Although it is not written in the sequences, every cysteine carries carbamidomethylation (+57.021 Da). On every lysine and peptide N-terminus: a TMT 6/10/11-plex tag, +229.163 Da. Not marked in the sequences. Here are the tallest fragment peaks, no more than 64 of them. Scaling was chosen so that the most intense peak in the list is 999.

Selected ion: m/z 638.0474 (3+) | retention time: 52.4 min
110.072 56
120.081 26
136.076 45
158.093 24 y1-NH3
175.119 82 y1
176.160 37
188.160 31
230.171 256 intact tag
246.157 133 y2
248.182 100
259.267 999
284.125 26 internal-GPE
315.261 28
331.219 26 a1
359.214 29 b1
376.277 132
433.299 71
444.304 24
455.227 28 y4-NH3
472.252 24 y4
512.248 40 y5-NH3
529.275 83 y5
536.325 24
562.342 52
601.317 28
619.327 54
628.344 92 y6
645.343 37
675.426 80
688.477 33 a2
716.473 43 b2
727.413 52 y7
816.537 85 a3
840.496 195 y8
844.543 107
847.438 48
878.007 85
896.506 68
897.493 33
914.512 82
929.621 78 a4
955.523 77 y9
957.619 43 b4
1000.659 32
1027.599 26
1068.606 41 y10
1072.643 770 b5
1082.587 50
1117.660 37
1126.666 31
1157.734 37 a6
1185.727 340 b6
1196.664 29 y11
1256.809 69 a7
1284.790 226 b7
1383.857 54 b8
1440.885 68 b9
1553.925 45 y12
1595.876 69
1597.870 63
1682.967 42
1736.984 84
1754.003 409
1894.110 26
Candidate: EKQIDLVVGPEAR [99%]
Modifications: only the fixed ones
Formula: C79[13C]8H148N20[15N]2O25
Mass error: +0.5 ppm
Explained intensity: 50%
Backbone bonds with an ion: 11 of 12
Source protein: Adenine phosphoribosyltransferase (apt, O34443)
Residues: 46-58
Protein's organism: Bacillus subtilis
Neutral mass: 1911.120 Da
Residues whose order the peaks leave open: P10-E11

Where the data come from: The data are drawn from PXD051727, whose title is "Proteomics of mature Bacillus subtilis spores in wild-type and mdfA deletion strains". The specimen is from Bacillus subtilis PY79. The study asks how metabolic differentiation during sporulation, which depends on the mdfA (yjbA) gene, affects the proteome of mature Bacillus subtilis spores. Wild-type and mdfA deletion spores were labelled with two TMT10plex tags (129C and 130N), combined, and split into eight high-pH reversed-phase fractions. Sample details: strain: PY79; material: mature spores; extract: high pH reversed-phase peptide fraction; fraction: 4. Digested with trypsin. These spectra were measured on Orbitrap Fusion.